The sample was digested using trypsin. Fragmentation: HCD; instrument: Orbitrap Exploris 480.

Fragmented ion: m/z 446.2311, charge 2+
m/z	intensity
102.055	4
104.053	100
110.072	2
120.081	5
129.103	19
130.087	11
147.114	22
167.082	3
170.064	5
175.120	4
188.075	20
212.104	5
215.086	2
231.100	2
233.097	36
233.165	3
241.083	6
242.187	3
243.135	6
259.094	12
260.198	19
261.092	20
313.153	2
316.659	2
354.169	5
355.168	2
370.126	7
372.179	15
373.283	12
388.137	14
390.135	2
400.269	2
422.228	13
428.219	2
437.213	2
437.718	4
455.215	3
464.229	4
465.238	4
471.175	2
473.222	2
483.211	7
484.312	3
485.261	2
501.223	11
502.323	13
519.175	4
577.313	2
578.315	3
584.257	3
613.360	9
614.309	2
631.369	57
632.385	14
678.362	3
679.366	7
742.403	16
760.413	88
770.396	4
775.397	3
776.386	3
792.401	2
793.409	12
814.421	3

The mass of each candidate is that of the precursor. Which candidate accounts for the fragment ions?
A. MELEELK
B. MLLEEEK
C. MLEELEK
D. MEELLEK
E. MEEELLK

The answer is MEEELLK, option E. Matched b and y ions: 5 for A, 2 for B, 2 for C, 6 for D and 9 for E.

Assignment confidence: confident, 99%
Peaks accounted for:
* 104.053 = imm. M
* 760.413 = y(6)+
* 631.369 = y(5)+
* 233.097 = a(2)+
* 147.114 = y(1)+
* 261.092 = b(2)+
* 129.103 = y(1)-H2O+
* 260.198 = y(2)+
* 742.403 = y(6)-H2O+
* 372.179 = int(EEL)
* 388.137 = int(EEE)
* 502.323 = y(4)+
* 259.094 = int(EE)
* 373.283 = y(3)+
* 130.087 = y(1)-NH3+
* 501.223 = int(EEEL)
* 613.360 = y(5)-H2O+
* 370.126 = int(EEE-H2O)
* 243.135 = int(EL)
* 241.083 = int(EE-H2O)
* 354.169 = int(EEL-H2O)
* 519.175 = b(4)+
* 102.055 = imm. E
* 437.718 = precursor-NH3++
* 484.312 = y(4)-H2O+
* 242.187 = y(2)-H2O+
* 390.135 = b(3)+
* 485.261 = int(EELL)
* 231.100 = int(EE-CO)